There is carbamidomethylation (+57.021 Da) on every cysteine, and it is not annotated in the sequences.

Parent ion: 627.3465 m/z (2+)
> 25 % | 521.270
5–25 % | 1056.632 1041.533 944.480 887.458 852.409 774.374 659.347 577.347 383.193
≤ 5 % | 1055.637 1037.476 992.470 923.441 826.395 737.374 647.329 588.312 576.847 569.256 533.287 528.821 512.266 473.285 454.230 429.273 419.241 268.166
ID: LVPGIDADNLAR
Confidence: high
Modified residues: none
Elemental formula: C54H92N16O18
Theoretical neutral mass: 1252.6776 Da
Intensity explained: 80%
Cleavages seen: 7 of 11
Protein: FHA domain/tetratricopeptide repeat protein (MXAN_2520, Q1D9D4)
Location: 368-379
Species: Myxococcus xanthus
Stretches of unproven order: L1-V2, N9-R12
Annotation: 268.166: internal PGI | 383.193: internal PGID | 454.230: internal PGIDA | 473.285: y4 | 512.266: y10-18^2 | 521.270: y10^2 | 569.256: internal PGIDAD | 588.312: y5 | 659.347: y6 | 774.374: y7 | 887.458: y8 | 944.480: y9 | 1041.533: y10

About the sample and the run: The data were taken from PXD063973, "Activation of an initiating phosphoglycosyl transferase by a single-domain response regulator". Source organism: Myxococcus xanthus DK 1622. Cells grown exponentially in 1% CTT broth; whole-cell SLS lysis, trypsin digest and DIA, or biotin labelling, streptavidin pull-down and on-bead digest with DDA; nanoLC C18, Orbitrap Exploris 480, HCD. Sample conditions: strain: DK1622 background; material: cells. Peptides were generated by digestion with trypsin. Setup: Orbitrap Exploris 480, HCD.